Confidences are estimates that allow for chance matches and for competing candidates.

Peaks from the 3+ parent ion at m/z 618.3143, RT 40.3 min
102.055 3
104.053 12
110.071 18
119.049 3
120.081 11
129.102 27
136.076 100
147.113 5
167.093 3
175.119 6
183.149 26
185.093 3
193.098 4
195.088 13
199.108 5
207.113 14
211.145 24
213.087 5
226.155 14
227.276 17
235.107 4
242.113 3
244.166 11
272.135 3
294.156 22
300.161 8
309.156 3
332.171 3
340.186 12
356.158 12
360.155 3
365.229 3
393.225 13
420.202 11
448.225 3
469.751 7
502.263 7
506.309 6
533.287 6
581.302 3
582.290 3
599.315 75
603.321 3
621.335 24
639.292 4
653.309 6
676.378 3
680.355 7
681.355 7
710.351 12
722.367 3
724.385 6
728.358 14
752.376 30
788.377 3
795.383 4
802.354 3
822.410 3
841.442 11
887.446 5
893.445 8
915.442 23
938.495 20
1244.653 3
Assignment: GHVVIDMYPLEPGSNPK
Chance of being right: 99%
Alternatives: -
Modified residues: none; Precursor error: +1.2 ppm; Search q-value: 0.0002; Specificity: one end was not made by the enzyme; Order taken from the database: G1-H2, G13-N15
Assignments:
| m/z | ion |
|---|---|
| 102.055 | immonium E |
| 104.053 | immonium M |
| 110.071 | immonium H |
| 129.102 | y1-H2O |
| 136.076 | immonium Y |
| 147.113 | y1 |
| 167.093 | a2 |
| 183.149 | int(PL-CO) |
| 195.088 | b2 |
| 211.145 | int(PL) |
| 226.155 | y2-H2O |
| 242.113 | int(PGS) |
| 244.166 | y2 |
| 294.156 | b3 |
| 300.161 | y6 2+ |
| 340.186 | int(PLE) |
| 356.158 | int(PGSN) |
| 365.229 | a4 |
| 393.225 | b4 |
| 469.751 | y9 2+ |
| 502.263 | y5 |
| 506.309 | b5 |
| 581.302 | y6-H2O |
| 582.290 | y6-NH3 |
| 599.315 | y6 |
| 603.321 | b6-H2O |
| 621.335 | b6 |
| 710.351 | y7-H2O |
| 724.385 | a7 |
| 728.358 | y7 |
| 752.376 | b7 |
| 841.442 | y8 |
| 887.446 | a8 |
| 915.442 | b8 |
| 938.495 | y9 |

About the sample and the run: Protein digestion was performed with trypsin. How were the ions fragmented? By HCD.